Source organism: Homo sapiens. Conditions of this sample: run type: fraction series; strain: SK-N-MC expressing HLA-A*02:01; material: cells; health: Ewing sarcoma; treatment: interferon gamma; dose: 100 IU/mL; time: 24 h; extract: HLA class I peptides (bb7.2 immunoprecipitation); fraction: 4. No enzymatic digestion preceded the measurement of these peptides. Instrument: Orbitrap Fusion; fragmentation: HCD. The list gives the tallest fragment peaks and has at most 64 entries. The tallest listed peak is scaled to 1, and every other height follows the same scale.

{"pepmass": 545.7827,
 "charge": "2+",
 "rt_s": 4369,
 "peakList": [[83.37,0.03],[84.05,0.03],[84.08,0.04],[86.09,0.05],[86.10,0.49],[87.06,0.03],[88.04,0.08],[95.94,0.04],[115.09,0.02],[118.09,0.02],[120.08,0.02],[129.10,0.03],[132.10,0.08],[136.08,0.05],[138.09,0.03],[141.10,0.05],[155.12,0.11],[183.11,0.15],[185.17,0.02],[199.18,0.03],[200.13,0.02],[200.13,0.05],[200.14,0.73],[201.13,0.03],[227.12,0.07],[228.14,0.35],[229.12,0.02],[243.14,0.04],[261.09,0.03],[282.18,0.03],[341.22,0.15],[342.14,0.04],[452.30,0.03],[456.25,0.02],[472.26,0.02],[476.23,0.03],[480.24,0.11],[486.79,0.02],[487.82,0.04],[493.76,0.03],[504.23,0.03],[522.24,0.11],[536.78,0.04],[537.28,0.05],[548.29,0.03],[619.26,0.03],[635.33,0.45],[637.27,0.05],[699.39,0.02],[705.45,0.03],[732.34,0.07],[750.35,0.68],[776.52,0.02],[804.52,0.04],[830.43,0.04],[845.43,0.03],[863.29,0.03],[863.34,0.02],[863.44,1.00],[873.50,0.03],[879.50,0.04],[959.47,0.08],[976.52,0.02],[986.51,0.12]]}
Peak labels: y1+ 132.10 | y4+ 548.29 | y5+ 635.33 | y6+ 750.35 | y7+ 863.44 | y8+ 976.52 | b2+ 228.14 | b3+ 341.22 | b4+ 456.25 | b6+ 699.39 | b7+ 830.43 | b8+ 959.47 | b8++ 480.24 | y2-H2O+ 243.14 | y6-H2O+ 732.34 | y7-H2O+ 845.43 | a1+ 87.06 | a2+ 200.14 | precursor-H2O++ 536.78 | precursor-NH3++ 537.28 | internal LD-CO 201.13 | internal LD 229.12 | internal ME 261.09 | internal LDSR 472.26 | internal SRME 504.23 | immonium E-H2O 84.05 | immonium L/I 86.10 | immonium D 88.04
Peptide: NLLDSRMEI
Estimated probability: 0.99
PTMs: none; Intensity explained: 75%; Backbone bonds with an ion: 8 of 8; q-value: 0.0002; Measured neutral mass: 1089.551 Da; Order not fixed by the main ion series: none